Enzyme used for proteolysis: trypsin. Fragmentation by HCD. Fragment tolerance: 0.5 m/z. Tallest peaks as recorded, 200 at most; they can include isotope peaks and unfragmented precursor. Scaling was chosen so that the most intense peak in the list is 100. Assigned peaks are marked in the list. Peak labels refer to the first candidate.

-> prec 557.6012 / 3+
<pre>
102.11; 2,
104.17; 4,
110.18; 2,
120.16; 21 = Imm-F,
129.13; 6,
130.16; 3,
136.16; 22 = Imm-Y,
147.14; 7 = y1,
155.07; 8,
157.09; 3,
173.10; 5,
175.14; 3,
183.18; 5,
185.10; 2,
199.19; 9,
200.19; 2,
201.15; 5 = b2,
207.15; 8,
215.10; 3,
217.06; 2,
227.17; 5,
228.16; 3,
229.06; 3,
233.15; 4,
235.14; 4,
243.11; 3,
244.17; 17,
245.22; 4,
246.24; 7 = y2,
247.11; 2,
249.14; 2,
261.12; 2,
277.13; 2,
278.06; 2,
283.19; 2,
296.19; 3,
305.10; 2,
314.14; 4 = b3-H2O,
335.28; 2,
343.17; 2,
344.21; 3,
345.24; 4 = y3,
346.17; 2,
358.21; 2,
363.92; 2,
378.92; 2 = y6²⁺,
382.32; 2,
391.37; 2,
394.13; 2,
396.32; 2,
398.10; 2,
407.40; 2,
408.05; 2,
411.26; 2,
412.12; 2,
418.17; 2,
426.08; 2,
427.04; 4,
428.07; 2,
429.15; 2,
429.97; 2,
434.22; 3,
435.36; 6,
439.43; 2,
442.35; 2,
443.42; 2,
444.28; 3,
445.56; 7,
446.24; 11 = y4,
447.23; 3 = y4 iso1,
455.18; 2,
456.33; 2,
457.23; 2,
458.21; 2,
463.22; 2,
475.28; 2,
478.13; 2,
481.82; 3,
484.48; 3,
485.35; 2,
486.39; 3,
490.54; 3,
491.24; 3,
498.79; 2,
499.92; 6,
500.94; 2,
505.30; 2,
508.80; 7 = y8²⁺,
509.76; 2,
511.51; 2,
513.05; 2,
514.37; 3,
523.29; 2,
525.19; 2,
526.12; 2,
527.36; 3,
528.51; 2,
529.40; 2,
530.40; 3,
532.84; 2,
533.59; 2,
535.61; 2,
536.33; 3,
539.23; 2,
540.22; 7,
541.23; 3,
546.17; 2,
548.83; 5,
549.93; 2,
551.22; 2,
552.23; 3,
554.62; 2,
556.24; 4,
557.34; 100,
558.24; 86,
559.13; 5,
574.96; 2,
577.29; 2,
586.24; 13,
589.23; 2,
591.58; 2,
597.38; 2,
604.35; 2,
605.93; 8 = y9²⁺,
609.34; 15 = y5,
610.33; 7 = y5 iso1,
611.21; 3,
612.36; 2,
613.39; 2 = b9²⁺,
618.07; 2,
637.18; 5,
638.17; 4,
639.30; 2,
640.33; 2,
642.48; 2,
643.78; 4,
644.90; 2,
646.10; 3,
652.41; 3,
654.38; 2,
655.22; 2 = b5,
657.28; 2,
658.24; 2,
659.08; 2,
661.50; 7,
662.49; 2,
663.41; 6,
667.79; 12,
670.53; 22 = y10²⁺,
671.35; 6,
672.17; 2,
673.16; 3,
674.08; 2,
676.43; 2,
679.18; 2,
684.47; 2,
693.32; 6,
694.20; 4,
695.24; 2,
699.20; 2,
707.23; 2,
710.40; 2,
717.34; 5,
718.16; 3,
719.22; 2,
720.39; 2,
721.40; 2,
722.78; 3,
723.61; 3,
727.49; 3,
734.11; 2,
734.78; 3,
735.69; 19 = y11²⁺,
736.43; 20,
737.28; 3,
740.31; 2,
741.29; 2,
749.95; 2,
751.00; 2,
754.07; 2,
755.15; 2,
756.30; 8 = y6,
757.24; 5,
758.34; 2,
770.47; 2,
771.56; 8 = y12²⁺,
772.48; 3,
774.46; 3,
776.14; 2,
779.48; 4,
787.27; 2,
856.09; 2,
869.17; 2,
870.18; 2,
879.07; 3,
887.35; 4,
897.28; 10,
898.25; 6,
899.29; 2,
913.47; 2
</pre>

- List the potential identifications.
  EAMEH[+57.0215]PYFYTVVK
Conf.: 0.85

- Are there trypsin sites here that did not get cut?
  There are none.

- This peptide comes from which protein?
  Casein kinase II subunit alpha (Csnk2a1, Q60737), residues 317 to 329.

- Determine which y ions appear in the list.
  y1, y2, y3, y4, y5, y6, y8, y9, y10, y11 and y12.